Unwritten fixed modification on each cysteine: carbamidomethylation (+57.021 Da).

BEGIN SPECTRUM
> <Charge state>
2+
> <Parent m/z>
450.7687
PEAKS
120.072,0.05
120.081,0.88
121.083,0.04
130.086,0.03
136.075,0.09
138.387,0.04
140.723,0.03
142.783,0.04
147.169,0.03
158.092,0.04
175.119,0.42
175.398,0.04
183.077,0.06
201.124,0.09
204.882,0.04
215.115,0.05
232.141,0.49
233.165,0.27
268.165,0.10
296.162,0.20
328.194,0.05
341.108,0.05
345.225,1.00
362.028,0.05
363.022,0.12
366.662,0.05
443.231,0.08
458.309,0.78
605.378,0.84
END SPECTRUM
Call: [Glu->pyro-Glu]-EAIFIIGR
Probability: 75%
Could also be: another sequence or form, 25%
Interpreted peaks:
y3 345.225
imm(F) 120.081
y5 605.378
y4 458.309
y2 232.141
y1 175.119
b3 296.162
a3 268.165
b4 443.231
b2 183.077
y2-NH3 215.115
y1-NH3 158.092
imm(F) isotope 121.083

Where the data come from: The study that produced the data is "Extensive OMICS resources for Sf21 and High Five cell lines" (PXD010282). The study's record names Spodoptera frugiperda and Trichoplusia ni. Sample details: strain: High Five; material: cells; extract: tryptic peptides, high pH reversed-phase prefractionated; method: MaxQuant Andromeda peak list, HCD FTMS. Protease: trypsin. The peak lists were processed by MaxQuant, which moves fragments of known charge to their 1+ m/z.